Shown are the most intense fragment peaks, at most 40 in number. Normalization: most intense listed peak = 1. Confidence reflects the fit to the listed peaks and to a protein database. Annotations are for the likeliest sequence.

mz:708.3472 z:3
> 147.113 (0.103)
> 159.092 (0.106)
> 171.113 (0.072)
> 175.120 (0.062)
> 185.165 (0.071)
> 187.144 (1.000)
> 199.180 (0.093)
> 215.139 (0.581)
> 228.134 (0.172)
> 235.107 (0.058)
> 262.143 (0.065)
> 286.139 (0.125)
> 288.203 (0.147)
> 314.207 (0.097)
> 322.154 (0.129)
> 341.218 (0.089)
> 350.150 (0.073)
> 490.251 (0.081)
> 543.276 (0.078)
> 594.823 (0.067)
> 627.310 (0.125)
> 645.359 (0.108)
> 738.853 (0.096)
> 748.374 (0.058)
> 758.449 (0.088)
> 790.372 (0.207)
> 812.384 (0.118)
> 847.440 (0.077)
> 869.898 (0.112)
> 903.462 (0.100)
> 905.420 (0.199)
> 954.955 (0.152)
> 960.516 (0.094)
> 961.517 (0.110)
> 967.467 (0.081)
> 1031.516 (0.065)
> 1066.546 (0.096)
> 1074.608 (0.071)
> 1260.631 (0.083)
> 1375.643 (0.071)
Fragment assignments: y1 +K (147.11), y2 +D (262.14), y4 +DL (490.25), y5 +H (627.31), y6 +Y (790.37), y7 +I (903.46), y8 +Q (1031.52), y10 +TQ (1260.63), y11 +D (1375.64), y12^2+ +T (738.85), y13^2+ +F (812.38), y14^2+ +D (869.90), y15^2+ +A (905.42), y16^2+ +V (954.96), b2 +TL (215.14), b3 +V (314.21), a2 (187.14), VA internal (171.11), VAD internal (286.14)
Assignment: TLVADFTDTQQIYHDLDK (prob. 0.99)
Error: -1.0 ppm | Bonds covered: 14 of 17 | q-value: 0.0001 | Neutral mass: 2122.020 Da

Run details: Sample: Psylliodes chrysocephalus. Conditions of this sample: material: whole body, adult females (pool of 4). Peptides were produced with trypsin as the protease. Tandem mass spectra were obtained on Q Exactive by means of HCD fragmentation.